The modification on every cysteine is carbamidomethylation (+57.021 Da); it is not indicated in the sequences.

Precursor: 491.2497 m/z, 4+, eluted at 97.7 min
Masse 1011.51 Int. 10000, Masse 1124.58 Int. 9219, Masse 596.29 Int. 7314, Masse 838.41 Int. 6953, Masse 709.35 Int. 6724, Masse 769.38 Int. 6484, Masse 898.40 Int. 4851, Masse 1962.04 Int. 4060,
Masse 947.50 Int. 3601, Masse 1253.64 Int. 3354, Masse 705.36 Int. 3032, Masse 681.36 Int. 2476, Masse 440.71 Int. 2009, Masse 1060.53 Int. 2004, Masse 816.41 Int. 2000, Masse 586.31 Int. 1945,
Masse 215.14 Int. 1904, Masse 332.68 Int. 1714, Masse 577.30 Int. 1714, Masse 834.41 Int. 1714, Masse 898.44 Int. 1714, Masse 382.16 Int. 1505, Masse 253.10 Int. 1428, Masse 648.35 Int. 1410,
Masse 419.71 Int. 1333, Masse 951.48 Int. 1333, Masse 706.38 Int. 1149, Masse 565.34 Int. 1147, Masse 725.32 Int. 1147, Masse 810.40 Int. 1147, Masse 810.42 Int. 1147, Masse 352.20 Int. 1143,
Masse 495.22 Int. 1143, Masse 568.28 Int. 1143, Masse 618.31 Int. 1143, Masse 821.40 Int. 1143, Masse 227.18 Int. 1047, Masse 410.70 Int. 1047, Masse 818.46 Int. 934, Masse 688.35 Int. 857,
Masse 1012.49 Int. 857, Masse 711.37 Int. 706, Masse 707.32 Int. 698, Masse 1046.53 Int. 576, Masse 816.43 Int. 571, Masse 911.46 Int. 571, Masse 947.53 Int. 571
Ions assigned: 898.40 y7, 1011.51 y8 +I, 1124.58 y9 +I, 1253.64 y10 +E, 352.20 b3 +TLH, 709.35 b6 +DEL, 419.71 b7++ +E, 951.48 b8 +I, 648.35 y5-CH4SO, 834.41 y7-CH4SO, 947.50 y8-CH4SO, 618.31 y10-H2O++, 410.70 b7-H2O++, 1046.53 b9-H2O, 681.36 a6, 495.22 LHDE internal
Peptide: TLHDELEIIEGM(ox)KFDR
Match probability: 0.90
Theoretical neutral mass: 1960.9564 Da
Bond coverage: 5 of 15
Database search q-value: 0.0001
Precursor neutral mass: 1960.970 Da
Order not shown by the fragments: T1-H3, D4-L6, E10-R16

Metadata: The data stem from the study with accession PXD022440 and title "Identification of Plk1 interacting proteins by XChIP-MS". Sample organism: Xenopus laevis. Experimental condition: material: chromatin immunoprecipitate from sperm nuclei replicated in egg extract; extract: formaldehyde cross-linked chromatin immunoprecipitation, in-gel tryptic digest. Cleaved with trypsin. The instrument was TripleTOF 4600.